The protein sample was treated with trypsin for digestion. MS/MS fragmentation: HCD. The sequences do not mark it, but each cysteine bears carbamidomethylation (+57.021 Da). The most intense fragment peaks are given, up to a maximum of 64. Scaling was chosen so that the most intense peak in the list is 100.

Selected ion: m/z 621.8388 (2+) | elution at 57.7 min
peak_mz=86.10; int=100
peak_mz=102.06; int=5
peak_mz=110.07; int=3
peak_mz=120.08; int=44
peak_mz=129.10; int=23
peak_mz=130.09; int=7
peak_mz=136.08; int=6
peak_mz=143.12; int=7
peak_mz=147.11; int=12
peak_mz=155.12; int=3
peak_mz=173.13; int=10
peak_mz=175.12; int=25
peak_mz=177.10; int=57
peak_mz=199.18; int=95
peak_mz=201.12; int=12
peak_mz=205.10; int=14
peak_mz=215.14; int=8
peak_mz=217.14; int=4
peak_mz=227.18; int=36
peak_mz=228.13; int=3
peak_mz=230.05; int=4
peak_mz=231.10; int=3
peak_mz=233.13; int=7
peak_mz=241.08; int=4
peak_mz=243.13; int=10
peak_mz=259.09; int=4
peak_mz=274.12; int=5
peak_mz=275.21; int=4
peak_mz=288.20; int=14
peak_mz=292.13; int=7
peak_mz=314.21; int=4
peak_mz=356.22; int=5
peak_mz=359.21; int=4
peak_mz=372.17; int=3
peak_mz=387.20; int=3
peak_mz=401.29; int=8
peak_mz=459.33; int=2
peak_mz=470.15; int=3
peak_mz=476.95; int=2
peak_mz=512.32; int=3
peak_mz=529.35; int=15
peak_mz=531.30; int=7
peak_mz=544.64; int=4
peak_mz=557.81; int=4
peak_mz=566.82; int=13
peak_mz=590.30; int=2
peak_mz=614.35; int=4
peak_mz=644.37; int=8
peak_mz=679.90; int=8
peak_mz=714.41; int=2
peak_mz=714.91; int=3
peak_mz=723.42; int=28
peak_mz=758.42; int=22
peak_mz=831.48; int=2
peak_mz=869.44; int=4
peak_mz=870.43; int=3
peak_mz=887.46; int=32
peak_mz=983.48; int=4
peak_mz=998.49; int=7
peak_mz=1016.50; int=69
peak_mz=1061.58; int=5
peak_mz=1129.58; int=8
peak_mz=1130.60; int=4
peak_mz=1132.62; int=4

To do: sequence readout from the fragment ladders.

Converting the precursor at m/z 621.8388 (2+) to neutral mass gives 1241.663 Da.

Starting from water plus a proton (19.018), the y series reads from the C-terminus:
y1 175.12: +156.10 = R
y2 288.20: +113.08 = L/I
y3 401.29: +113.09 = L/I
y4 529.35: +128.06 = Q
y5 644.37: +115.02 = D
y6 758.42: +114.05 = N
y7 887.46: +129.04 = E
y8 1016.50: +129.04 = E
y9 1129.58: +113.08 = L/I
Last y ion to whole peptide (MH+): 113.09 = L/I

The b-ion series, read from the N-terminus, with a start of 1.007 (one proton):
b2 227.18: +226.17 = perhaps L/I + L/I
b3 356.22: +129.04 = E

Match = LLEENDQLIR, mass (calc.) = 1241.662 Da. The ladders do not distinguish L from I.

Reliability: confident
Annotation: 175.12 = y1; 288.20 = y2; 401.29 = y3; 529.35 = y4; 644.37 = y5; 758.42 = y6; 887.46 = y7; 1016.50 = y8; 1129.58 = y9; 227.18 = b2; 356.22 = b3; 512.32 = y4-17; 869.44 = y7-18; 870.43 = y7-17; 998.49 = y8-18; 199.18 = a2; 215.14 = int LE-28; 231.10 = int EE-28; 241.08 = int EE-18; 243.13 = int LE; 259.09 = int EE; 372.17 = int LEE; 86.10 = Imm-L/I; 102.06 = Imm-E